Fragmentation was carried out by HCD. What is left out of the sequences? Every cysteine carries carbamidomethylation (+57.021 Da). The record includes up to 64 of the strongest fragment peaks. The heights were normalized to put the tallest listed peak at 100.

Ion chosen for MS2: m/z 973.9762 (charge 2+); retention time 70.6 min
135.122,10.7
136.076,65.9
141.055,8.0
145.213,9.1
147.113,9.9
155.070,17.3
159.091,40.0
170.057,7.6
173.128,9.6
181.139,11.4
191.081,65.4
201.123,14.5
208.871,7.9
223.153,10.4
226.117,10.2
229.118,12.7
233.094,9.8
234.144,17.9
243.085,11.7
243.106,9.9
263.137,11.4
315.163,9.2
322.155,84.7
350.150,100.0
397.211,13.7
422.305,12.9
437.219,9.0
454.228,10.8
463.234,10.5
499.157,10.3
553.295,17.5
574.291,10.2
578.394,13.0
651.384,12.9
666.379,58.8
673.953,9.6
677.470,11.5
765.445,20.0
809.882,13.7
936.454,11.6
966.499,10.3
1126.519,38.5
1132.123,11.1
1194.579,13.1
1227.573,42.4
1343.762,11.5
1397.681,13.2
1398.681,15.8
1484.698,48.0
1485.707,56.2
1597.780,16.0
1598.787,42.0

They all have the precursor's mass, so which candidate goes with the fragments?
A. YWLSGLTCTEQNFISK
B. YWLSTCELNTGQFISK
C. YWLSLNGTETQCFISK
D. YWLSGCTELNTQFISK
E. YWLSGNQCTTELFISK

A: YWLSGLTCTEQNFISK. Number of matched b and y ions: 10 for A, 7 for B, 7 for C, 7 for D and 7 for E.

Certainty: 99%
Explained peaks: imm(Y) 136.08, y1+ 147.11, imm(W) 159.09, LS-CO internal 173.13, LS internal 201.12, y2+ 234.14, a2+ 322.16, b2+ 350.15, b3+ 463.23, y8+ 966.50, y9+ 1126.52, y10+ 1227.57, y12+ 1397.68, y12+ 13C 1398.68, y13+ 1484.70, y13+ 13C 1485.71, y14+ 1597.78